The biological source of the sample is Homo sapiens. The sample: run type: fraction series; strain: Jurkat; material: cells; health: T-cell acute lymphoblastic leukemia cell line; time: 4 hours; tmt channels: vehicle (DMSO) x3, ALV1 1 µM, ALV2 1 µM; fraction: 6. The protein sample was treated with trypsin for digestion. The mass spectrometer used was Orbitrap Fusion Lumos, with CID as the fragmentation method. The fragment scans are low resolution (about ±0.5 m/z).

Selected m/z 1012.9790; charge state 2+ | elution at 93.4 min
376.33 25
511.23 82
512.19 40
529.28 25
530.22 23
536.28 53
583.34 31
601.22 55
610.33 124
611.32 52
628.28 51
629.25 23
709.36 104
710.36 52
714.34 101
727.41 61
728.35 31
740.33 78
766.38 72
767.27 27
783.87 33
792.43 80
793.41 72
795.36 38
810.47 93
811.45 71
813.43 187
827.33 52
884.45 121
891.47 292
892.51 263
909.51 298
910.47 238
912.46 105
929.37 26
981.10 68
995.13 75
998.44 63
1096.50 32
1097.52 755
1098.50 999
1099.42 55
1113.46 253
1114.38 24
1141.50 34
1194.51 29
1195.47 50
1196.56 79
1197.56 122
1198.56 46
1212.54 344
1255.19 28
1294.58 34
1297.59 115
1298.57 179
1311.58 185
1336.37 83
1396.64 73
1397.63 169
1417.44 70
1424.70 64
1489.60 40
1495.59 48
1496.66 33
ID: DDDIAALVVDNGSGM[Oxidation]C[Carbamidomethyl]K[TMT6plex] (99%)
Precursor mass error: +2.0 ppm; Explained intensity: 29%; Bond coverage: 12 of 16; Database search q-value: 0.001; Protein match: Actin, cytoplasmic 1 (ACTB, P60709); Position in protein: 2-18; Observed mass: 2023.943 Da; Stretches of unproven order: D1-I4, G14-M15
Interpreted peaks:
y1: 376.33
b5: 530.22
y2: 536.28
b6-H2O: 583.34
b6: 601.22
b7: 714.34
y4: 740.33
y13++: 783.87
b8-H2O: 795.36
b8: 813.43
y5: 827.33
y6: 884.45
b9: 912.46
y7: 998.44
y8-NH3: 1096.50
y8: 1113.46
y8 iso1: 1114.38
b11: 1141.50
y9-H2O: 1194.51
y9-NH3: 1195.47
b12: 1198.56
y9: 1212.54
y10-NH3: 1294.58
y10: 1311.58
y11: 1424.70
b15: 1489.60